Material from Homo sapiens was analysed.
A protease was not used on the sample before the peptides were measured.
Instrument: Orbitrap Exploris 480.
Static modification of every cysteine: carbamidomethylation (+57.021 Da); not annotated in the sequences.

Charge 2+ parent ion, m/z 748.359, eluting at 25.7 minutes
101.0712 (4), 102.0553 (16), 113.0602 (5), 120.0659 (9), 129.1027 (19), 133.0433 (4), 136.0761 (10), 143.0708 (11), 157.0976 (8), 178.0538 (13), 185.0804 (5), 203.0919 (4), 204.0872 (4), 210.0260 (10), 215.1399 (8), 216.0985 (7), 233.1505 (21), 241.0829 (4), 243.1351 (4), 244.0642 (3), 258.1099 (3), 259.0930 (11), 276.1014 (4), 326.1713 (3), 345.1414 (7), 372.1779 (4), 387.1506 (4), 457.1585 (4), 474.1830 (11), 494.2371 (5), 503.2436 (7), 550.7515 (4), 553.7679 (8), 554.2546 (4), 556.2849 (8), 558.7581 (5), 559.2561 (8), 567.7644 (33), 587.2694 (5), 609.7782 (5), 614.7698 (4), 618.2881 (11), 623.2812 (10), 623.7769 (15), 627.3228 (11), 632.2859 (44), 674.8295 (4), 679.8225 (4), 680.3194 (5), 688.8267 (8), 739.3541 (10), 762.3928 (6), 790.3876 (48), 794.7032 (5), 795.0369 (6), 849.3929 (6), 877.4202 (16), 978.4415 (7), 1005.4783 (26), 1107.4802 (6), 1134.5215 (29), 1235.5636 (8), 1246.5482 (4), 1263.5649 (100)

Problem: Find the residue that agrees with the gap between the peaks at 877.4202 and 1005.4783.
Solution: The spacing comes out at 128.0581. That corresponds to glutamine (Q), residue mass 128.0586.

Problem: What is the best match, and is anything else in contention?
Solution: GVENRAYSQEEIT (confidence 99%)

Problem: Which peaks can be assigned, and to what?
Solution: {"1263.5649": "b11", "790.3876": "b7", "632.2859": "b11(2+)", "567.7644": "b10(2+)", "1134.5215": "b10", "1005.4783": "b9", "233.1505": "y2", "129.1027": "a2", "102.0553": "y1-H2O", "877.4202": "b8", "623.7769": "b11-NH3(2+)", "627.3228": "b6", "474.1830": "int SQEE", "259.0930": "int EE", "623.2812": "b11-H2O(2+)", "136.0761": "imm. Y", "739.3541": "precursor-H2O(2+)", "120.0659": "y1", "688.8267": "b12(2+)", "215.1399": "y2-H2O", "556.2849": "b5", "1235.5636": "a11", "559.2561": "b10-NH3(2+)", "157.0976": "b2", "216.0985": "int SQ", "503.2436": "b9(2+)", "345.1414": "int SQE", "762.3928": "a7", "558.7581": "b10-H2O(2+)", "680.3194": "b12-NH3(2+)", "494.2371": "b9-H2O(2+)", "372.1779": "int EEI", "101.0712": "imm. Q", "387.1506": "int QEE", "1246.5482": "b11-NH3", "241.0829": "int EE-H2O", "243.1351": "int EI", "679.8225": "b12-H2O(2+)", "258.1099": "int QE"}